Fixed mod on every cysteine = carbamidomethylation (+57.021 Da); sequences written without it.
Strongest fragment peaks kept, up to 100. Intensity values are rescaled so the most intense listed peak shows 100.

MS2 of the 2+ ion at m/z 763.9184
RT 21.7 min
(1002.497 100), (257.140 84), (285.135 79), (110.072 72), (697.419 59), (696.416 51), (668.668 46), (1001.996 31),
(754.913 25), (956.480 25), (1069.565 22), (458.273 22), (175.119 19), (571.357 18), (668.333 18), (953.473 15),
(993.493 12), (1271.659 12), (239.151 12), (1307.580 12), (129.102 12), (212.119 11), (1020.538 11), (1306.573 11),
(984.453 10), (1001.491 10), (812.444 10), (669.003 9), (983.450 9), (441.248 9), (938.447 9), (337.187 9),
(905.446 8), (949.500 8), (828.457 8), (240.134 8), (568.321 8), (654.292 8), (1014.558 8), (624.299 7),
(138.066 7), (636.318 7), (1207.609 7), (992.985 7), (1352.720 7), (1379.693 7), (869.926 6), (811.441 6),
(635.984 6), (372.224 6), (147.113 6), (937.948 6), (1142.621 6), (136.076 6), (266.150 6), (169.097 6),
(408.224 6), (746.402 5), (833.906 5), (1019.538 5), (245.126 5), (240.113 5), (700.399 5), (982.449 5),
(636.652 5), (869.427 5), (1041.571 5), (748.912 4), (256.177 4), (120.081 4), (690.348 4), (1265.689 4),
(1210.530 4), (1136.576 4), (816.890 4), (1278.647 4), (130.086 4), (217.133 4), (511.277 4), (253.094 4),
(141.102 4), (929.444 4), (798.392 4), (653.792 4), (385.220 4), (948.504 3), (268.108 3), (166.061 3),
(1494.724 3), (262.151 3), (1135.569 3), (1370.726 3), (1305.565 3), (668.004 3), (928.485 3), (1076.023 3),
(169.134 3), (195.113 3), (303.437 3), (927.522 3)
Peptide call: VREQSVQEIPVSR
ID confidence: confident, 99%
Modified residues: none
Explained intensity: 19%
Backbone bonds with an ion: 10 of 12
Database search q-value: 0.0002
Precursor neutral mass: 1525.822 Da
Residues whose order the peaks leave open: V1-R2, P10-V11
Matched peaks: 175.119 (y(1)), 239.151 (b(2)-NH3), 245.126 (y(2)-NH3), 256.177 (b(2)), 262.151 (y(2)), 385.220 (b(3)), 441.248 (y(4)-NH3), 458.273 (y(4)), 571.357 (y(5)), 700.399 (y(6)), 754.913 (p-H2O++), 828.457 (y(7)), 927.522 (y(8)), 928.485 (a(8)), 956.480 (b(8)), 1014.558 (y(9)), 1041.571 (a(9)), 1069.565 (b(9)), 1142.621 (y(10)), 1265.689 (b(11)), 1271.659 (y(11)), 1352.720 (b(12))
Probably co-isolated: HFPPAAATDTAADAHDPARPGAK, 3+, precursor 762.37. Ions: 147.113 (y(1)), 285.135 (b(2)), 372.224 (y(4)), 696.416 (y(7)), 811.441 (y(8)), 948.504 (y(9)), 1019.538 (y(10))

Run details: Proteolytic enzyme: trypsin. Measured on Q Exactive HF-X.